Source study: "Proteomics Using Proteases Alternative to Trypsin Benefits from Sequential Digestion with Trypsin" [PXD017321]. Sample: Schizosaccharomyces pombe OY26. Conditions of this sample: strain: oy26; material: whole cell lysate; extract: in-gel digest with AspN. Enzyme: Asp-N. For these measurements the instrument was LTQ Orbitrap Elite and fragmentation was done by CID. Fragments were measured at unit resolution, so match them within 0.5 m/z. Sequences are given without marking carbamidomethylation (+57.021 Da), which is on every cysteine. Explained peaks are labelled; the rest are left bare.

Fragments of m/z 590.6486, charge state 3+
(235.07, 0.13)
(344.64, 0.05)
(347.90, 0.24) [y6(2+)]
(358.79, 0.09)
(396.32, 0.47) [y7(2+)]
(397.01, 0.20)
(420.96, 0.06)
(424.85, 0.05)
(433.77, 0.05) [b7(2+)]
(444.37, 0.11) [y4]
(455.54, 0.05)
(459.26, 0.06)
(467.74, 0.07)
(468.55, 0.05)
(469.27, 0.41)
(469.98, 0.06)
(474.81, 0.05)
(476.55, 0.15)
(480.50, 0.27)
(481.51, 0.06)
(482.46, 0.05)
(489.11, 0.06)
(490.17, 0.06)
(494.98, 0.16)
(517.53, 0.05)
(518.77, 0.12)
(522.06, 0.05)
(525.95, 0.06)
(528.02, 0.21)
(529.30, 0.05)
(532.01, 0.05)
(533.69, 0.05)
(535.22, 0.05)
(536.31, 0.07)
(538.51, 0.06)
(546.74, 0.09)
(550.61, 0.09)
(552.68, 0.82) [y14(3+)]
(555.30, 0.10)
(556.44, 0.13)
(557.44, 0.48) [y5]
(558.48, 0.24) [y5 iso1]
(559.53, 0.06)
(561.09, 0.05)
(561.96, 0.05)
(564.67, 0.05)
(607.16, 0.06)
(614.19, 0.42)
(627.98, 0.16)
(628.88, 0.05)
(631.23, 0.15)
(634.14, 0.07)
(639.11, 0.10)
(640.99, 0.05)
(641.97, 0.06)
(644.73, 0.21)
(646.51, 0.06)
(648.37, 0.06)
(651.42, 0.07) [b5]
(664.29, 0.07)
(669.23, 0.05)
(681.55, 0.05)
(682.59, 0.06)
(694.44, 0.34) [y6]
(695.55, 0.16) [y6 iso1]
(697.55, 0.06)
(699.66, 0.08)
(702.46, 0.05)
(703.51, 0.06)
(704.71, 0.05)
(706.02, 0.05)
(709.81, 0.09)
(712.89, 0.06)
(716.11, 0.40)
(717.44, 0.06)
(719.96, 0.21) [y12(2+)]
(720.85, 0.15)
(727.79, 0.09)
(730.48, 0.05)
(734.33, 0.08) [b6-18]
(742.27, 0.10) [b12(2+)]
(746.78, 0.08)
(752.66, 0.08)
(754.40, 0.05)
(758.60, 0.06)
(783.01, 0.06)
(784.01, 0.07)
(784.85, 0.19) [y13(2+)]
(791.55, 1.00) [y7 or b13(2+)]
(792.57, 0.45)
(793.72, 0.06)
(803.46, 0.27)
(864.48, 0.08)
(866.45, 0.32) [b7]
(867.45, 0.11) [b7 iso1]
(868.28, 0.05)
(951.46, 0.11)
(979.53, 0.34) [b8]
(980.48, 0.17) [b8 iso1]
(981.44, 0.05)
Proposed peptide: DSEYRTNIPHIRVIG, probability 0.99
PTMs: none
Theoretical neutral mass: 1768.9220 Da
Precursor mass error: +1.1 ppm
Matched intensity: 41%
Bonds covered: 10 of 14
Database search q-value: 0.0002
Protein's organism: Schizosaccharomyces pombe
Measured neutral mass: 1768.924 Da
Order not shown by the fragments: Y4-R5, T6-N7, V13-G15